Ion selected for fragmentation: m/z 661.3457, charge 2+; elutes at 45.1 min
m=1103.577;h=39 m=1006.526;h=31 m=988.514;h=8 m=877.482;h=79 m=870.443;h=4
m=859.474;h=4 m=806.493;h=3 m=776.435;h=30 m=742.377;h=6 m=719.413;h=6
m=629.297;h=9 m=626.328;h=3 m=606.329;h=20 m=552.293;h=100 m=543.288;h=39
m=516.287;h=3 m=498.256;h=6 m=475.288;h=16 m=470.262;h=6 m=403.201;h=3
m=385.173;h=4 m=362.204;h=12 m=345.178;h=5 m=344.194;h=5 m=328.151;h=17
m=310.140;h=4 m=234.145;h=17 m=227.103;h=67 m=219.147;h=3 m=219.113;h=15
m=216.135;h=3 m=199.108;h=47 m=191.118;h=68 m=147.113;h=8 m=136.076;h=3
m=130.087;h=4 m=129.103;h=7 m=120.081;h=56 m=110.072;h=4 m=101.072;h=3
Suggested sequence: AFPETGLMLQSK [near certain, 99%]
Modifications: none | Formula: C59H96N14O18S | Explained intensity: 96% | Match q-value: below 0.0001 | From protein: DUF945 family protein (GPY51_03915, A0A6L9JGS7) | Position in protein: 47-58 | Observed mass: 1320.677 Da | Residues the ladder does not order: A1-F2
Ion assignments: 101.072: imm Q, 120.081: imm F, 129.103: y_1-H2O, 130.087: y_1-NH3, 147.113: y_1, 191.118: a_2, 199.108: PE-CO internal, 216.135: y_2-H2O, 219.113: b_2, 227.103: PE internal, 234.145: y_2, 310.140: PET-H2O internal, 328.151: PET internal, 344.194: y_3-H2O, 345.178: y_3-NH3, 362.204: y_3, 385.173: PETG internal, 403.201: TGLM internal, 475.288: y_4, 498.256: PETGL internal, 543.288: y_10-H2O++, 552.293: y_10++, 606.329: y_5, 629.297: PETGLM internal, 719.413: y_6, 776.435: y_7, 859.474: y_8-H2O, 877.482: y_8, 988.514: y_9-H2O, 1006.526: y_9, 1103.577: y_10

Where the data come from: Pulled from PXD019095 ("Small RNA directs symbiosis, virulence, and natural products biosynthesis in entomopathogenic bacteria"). Sample origin: Photorhabdus laumondii. The digesting enzyme was trypsin. Source instrument: Q Exactive.